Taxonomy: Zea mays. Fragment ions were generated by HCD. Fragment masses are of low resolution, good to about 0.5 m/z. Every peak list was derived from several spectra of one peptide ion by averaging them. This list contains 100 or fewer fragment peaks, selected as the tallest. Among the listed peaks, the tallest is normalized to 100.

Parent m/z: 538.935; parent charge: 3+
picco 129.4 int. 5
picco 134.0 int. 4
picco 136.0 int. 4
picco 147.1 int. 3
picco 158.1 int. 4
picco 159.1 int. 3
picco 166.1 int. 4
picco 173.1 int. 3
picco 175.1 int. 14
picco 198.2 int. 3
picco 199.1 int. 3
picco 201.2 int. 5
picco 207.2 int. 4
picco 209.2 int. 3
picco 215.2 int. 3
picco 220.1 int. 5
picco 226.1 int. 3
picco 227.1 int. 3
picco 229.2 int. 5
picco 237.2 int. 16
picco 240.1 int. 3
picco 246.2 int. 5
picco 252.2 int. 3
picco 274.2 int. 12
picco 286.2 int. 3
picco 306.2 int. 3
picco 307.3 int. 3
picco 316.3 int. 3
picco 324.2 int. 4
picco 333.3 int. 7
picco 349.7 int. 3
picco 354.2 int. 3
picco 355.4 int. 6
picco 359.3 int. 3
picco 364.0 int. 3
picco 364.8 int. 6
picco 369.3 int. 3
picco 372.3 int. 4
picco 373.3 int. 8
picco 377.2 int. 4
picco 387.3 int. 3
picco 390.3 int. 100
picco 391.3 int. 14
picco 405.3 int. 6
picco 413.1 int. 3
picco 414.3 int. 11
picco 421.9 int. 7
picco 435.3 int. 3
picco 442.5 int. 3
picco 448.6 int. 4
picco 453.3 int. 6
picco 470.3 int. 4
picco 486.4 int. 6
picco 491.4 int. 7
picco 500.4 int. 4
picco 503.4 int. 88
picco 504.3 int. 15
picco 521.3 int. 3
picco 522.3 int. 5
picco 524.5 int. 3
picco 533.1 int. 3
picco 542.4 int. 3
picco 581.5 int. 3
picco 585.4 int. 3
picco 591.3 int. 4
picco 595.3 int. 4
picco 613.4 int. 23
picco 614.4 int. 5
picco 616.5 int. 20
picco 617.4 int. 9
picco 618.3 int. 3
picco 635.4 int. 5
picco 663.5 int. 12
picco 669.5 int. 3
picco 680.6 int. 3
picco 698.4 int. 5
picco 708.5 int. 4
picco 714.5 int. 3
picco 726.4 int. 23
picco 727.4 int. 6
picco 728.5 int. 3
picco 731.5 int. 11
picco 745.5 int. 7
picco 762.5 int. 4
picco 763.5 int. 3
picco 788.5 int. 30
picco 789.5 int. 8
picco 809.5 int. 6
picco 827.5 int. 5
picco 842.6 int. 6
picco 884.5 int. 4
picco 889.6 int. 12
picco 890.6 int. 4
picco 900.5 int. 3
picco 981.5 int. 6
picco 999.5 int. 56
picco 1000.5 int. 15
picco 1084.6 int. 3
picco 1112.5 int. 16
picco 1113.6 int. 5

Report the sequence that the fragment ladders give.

The neutral mass calculated from the precursor m/z 538.935 and charge 3+ is 1613.783 Da.

y ladder from the C-terminus, baseline water + proton = 19.018:
y1 175.1: +156.1 = R
y2 246.2: +71.1 = A
y3 333.3: +87.1 = S
y4 390.3: +57.0 = G
y5 503.4: +113.1 = L/I
y6 616.5: +113.1 = L/I
y7 731.5: +115.0 = D
y8 788.5: +57.0 = G
y9 889.6: +101.1 = T
Last y ion to whole peptide (MH+): 725.2 = a gap (residues unknown)

b-ion series, N-terminus onward, starting at 1.007 (a proton):
b2 237.2: +236.2 = a gap that may be H + V (this step gives no order)
b3 324.2: +87.0 = S
b4 453.3: +129.1 = E
b(n) 613.4: +160.1 = a gap that may be C + G (this step gives no order)
b(n) 726.4: +113.0 = L/I
b(n) 827.5: +101.1 = T
b(n) 884.5: +57.0 = G
b(n) 999.5: +115.0 = D
b(n) 1112.5: +113.0 = L/I

Combined: [236.2]SE[160.1]LTGDLLGSAR. These steps give only the mass of each gap. Mass does not tell L from I, so L stands for either.

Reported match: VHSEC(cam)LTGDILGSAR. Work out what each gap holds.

236.2: VH, 236.127 by calculation
160.1: C(cam), 160.031 by calculation
The whole peptide comes to 1613.783 Da, against 1613.783 measured.

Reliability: 99%
Assigned peaks:
* 175.1 = y1
* 209.2 = a2
* 237.2 = b2
* 246.2 = y2
* 306.2 = b3-H2O
* 316.3 = y3-NH3
* 324.2 = b3
* 333.3 = y3
* 372.3 = y4-H2O
* 373.3 = y4-NH3
* 390.3 = y4
* 391.3 = y4 iso1
* 414.3 = b7(2+)
* 435.3 = b4-H2O
* 453.3 = b4
* 486.4 = y5-NH3
* 503.4 = y5
* 504.3 = y5 iso1
* 595.3 = b5-H2O
* 613.4 = b5
* 614.4 = b5 iso1
* 616.5 = y6
* 617.4 = y6 iso1
* 726.4 = b6
* 727.4 = b6 iso1
* 731.5 = y7
* 788.5 = y8
* 789.5 = y8 iso1
* 827.5 = b7
* 884.5 = b8
* 889.6 = y9
* 890.6 = y9 iso1
* 999.5 = b9
* 1000.5 = b9 iso1
* 1112.5 = b10
* 1113.6 = b10 iso1